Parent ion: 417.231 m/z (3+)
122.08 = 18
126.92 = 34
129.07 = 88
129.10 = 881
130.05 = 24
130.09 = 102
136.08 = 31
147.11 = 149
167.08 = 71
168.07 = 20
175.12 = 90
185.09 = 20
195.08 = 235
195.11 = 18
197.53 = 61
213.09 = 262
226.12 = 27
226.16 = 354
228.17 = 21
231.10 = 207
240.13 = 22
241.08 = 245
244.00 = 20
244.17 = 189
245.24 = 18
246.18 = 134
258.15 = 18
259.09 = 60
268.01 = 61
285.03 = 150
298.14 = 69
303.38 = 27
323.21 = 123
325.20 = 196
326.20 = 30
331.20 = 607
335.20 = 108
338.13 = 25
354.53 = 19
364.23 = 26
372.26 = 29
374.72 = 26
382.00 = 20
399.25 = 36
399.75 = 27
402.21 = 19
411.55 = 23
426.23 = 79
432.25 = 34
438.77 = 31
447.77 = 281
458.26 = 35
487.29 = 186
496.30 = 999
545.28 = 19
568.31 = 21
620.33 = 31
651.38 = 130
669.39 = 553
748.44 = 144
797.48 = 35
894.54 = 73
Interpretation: EEPPKPAEKPK - high, 99%
Modified residues: none; Intensity explained: 73%; Bond coverage: 7 of 10; Measured neutral mass: 1248.671 Da; Peptide ends: one end was not made by the enzyme
Fragment assignments: 147.11 y1, 244.17 y2, 372.26 y3, 669.39 y6, 335.20 y6²⁺, 797.48 y7, 399.25 y7²⁺, 894.54 y8, 447.77 y8²⁺, 496.30 y9²⁺, 331.20 y9³⁺, 259.09 b2, 129.10 y1-H2O, 130.09 y1-NH3, 226.16 y2-H2O, 651.38 y6-H2O, 326.20 y6-H2O²⁺, 438.77 y8-H2O²⁺, 487.29 y9-H2O²⁺, 241.08 b2-H2O, 338.13 b3-H2O, 231.10 a2, 195.11 int(PP), 240.13 int(EK-H2O), 258.15 int(EK), 298.14 int(PAE), 323.21 int(PPK), 426.23 int(KPAE)

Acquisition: Digestion: trypsin. Fragment ions were generated by HCD.